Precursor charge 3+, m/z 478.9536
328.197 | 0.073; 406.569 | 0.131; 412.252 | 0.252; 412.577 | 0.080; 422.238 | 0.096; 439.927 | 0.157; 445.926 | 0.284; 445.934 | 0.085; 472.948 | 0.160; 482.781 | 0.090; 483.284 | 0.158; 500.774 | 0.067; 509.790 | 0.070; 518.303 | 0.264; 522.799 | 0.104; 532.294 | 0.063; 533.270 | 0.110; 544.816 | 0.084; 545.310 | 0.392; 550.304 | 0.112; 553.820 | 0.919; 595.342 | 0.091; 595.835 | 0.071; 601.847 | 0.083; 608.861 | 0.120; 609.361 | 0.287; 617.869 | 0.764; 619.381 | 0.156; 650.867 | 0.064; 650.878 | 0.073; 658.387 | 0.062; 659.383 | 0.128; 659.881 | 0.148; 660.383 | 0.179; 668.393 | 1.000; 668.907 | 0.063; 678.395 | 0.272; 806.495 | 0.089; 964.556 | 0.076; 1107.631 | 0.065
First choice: VTKAAGTKKQFQK
Confidence: 99%
Molecular formula: C64H111N19O18 | Mass error: +2.5 ppm | Cleavages seen: 9 of 12 | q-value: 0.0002 | Residues whose order the peaks leave open: G6-T7, F11-K13
Fragment assignments: {"328.197": "KAAG internal", "422.238": "y3", "445.934": "y12+++", "472.948": "parent-H2O+++", "482.781": "y8++", "509.790": "y9-NH3++", "518.303": "y9++", "533.270": "y4-NH3", "544.816": "y10-H2O++", "545.310": "y10-NH3++", "550.304": "y4", "553.820": "y10++", "608.861": "y11-H2O++", "609.361": "y11-NH3++", "617.869": "y11++", "659.383": "y12-H2O++", "659.881": "y12-NH3++", "660.383": "y12-NH3++ M+1", "668.393": "y12++", "678.395": "y5", "806.495": "y6", "964.556": "y8"}

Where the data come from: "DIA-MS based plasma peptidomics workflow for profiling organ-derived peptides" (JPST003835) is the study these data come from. Organism of origin: Mus musculus. The samples were not digested with a protease. Acquisition was done on timsTOF HT.